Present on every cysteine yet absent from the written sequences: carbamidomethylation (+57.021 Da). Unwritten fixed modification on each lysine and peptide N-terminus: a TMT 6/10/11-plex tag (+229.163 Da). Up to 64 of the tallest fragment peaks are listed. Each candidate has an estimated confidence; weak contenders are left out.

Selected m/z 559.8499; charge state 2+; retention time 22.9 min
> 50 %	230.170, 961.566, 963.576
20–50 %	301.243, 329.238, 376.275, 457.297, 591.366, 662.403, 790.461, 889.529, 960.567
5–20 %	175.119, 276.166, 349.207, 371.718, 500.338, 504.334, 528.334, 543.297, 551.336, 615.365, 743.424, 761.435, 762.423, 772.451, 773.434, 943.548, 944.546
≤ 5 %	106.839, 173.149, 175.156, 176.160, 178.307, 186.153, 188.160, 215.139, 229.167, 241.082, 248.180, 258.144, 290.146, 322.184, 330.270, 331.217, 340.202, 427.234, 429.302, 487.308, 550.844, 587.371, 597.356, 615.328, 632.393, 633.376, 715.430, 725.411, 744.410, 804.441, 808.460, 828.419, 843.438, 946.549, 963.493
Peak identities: 376.28 = y(1) | 504.33 = y(2) | 591.37 = y(3) | 662.40 = y(4) | 457.30 = b(3) | 528.33 = b(4) | 615.37 = b(5) | 743.42 = b(6) | 487.31 = y(2)-NH3 | 597.36 = b(5)-H2O | 725.41 = b(6)-H2O | 429.30 = a(3) | 500.34 = a(4) | 587.37 = a(5) | 715.43 = a(6) | 550.84 = precursor-H2O(2+) | 551.34 = precursor-NH3(2+) | 230.17 = tag ion
Interpretation: GLGASQK - 0.80 / something else - 0.20

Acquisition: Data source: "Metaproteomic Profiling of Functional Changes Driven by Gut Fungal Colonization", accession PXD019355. The biological material was derived from Mus musculus. Enzyme: trypsin. Run on Orbitrap Fusion Lumos, fragmented with HCD.